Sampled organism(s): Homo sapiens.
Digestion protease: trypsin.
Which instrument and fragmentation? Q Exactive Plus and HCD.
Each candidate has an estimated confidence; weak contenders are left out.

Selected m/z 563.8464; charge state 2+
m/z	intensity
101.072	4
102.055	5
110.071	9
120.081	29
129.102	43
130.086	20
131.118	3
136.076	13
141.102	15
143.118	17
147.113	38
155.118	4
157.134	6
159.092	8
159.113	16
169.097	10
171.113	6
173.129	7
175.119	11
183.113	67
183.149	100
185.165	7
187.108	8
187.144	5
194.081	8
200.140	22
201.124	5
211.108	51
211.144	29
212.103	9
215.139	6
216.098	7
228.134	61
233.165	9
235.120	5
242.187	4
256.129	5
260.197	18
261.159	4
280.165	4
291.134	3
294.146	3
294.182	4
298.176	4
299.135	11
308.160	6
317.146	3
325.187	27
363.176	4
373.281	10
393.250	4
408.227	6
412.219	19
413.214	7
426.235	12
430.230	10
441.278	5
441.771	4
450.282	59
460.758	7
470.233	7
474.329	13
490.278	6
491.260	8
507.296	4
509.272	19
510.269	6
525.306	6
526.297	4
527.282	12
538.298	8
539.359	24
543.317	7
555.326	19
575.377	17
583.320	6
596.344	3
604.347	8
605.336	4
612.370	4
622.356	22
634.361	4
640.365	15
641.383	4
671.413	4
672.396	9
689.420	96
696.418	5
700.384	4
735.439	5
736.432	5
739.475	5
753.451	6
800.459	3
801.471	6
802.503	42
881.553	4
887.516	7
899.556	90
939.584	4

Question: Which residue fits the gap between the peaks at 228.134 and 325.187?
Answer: Taking the difference yields 97.053, in agreement with proline (P), residue mass 97.053.

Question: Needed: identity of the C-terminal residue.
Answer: K, that is, lysine.

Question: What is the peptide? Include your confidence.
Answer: LNPINTTLLK (very strong)

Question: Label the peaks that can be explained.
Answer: 129.102 (y1-H2O), 130.086 (y1-NH3), 147.113 (y1), 183.149 (internal-PI-CO), 187.144 (internal-TL-CO), 200.140 (a2), 211.108 (b2-NH3), 211.144 (internal-PI), 212.103 (internal-NP), 215.139 (internal-TL), 216.098 (internal-NT), 228.134 (b2), 242.187 (y2-H2O), 260.197 (y2), 299.135 (internal-NTT-H2O), 308.160 (b3-NH3), 317.146 (internal-NTT), 325.187 (b3), 373.281 (y3), 426.235 (internal-PINT), 430.230 (internal-INTT), 441.278 (y8-H2O^2), 441.771 (y8-NH3^2), 450.282 (y8^2), 474.329 (y4), 527.282 (internal-PINTT), 575.377 (y5), 640.365 (internal-PINTTL), 671.413 (y6-H2O), 672.396 (y6-NH3), 689.420 (y6), 802.503 (y7), 881.553 (y8-H2O), 899.556 (y8)

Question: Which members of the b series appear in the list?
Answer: b2 and b3.

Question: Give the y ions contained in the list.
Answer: y1, y2, y3, y4, y5, y6, y7 and y8.